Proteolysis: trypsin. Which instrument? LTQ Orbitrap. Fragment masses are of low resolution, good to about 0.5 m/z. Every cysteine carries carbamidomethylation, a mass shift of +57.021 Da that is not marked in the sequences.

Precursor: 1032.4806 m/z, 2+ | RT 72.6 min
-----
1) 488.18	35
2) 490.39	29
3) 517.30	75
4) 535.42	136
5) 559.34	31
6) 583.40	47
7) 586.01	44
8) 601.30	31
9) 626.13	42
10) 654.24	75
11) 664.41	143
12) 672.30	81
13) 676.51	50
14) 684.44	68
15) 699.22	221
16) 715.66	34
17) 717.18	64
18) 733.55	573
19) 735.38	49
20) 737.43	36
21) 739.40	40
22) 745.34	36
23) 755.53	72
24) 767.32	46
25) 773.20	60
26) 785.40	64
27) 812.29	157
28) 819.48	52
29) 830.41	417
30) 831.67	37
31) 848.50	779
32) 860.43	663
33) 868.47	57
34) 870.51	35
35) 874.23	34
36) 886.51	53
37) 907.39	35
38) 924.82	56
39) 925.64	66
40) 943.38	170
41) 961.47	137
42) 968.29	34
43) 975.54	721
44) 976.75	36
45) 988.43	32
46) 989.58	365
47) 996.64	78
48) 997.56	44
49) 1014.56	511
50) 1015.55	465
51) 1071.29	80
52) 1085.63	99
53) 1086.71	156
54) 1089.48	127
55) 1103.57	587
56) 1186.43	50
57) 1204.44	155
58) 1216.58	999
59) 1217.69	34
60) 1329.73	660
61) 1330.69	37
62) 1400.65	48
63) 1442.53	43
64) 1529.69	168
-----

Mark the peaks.
- y6, 664.41
- y8, 860.43
- y9, 975.54
- y10, 1103.57
- y11, 1216.58
- y12, 1329.73
- b7, 735.38
- b8, 848.50
- b9, 961.47
- b10, 1089.48
- b11, 1204.44
- b13, 1400.65
- y7-H2O, 745.34
- y10-H2O, 1085.63
- y10-NH3, 1086.71
- b7-H2O, 717.18
- b8-H2O, 830.41
- b9-H2O, 943.38
- y5 or b5, 535.42
- b14 or y14, 1529.69
- y11+i, 1217.69
- y12+i, 1330.69

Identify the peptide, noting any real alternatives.
ESTGCSIIIQDPVEGSSER 99%

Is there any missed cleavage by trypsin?
Zero.

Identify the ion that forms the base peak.
At m/z 1216.58: y11, corresponding to the last 11 residues (IQDPVEGSSER), charge 1+.